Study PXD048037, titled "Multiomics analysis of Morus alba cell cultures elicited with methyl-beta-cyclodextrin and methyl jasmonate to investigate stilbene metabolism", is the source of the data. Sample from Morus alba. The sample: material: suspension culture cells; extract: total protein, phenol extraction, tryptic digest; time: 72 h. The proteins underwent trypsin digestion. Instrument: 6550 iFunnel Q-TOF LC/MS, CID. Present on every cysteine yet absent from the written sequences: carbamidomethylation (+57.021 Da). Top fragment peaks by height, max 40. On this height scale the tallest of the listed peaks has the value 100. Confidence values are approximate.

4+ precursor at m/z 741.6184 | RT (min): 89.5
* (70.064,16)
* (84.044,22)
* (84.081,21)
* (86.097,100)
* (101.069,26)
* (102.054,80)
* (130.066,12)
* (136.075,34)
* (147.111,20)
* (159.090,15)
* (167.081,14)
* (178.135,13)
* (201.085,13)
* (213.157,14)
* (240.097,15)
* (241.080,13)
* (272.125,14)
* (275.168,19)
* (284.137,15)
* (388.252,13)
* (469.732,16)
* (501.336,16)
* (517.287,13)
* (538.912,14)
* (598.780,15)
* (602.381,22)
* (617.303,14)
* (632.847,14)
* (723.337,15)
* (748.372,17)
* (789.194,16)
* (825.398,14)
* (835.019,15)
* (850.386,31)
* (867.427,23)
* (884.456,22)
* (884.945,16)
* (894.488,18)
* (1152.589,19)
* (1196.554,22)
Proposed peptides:
1. IFSHPDVAAEEPWYGIEQEYTLLQK | 0.90
Modified residues: none
Theoretical neutral mass: 2962.4389 Da
Error: +1.9 ppm
Explained intensity: 74%
Bonds covered: 10 of 24
Fragment assignments:
* (70.064,16) imm. P
* (84.044,22) imm. E-H2O
* (84.081,21) imm. K-NH3
* (86.097,100) imm. L/I
* (101.069,26) imm. Q
* (102.054,80) imm. E
* (130.066,12) ?
* (136.075,34) imm. Y
* (147.111,20) y1
* (159.090,15) imm. W
* (167.081,14) ?
* (178.135,13) ?
* (201.085,13) internal AE
* (213.157,14) ?
* (240.097,15) ?
* (241.080,13) ?
* (272.125,14) internal AAE
* (275.168,19) y2
* (284.137,15) internal PW
* (388.252,13) y3
* (469.732,16) b9++
* (501.336,16) y4
* (517.287,13) ?
* (538.912,14) ?
* (598.780,15) b11++
* (602.381,22) y5
* (617.303,14) internal PWYGI
* (632.847,14) y10++
* (723.337,15) ?
* (748.372,17) ?
* (789.194,16) ?
* (825.398,14) ?
* (835.019,15) ?
* (850.386,31) b15++
* (867.427,23) b8
* (884.456,22) y14++
* (884.945,16) ?
* (894.488,18) y7
* (1152.589,19) ?
* (1196.554,22) b11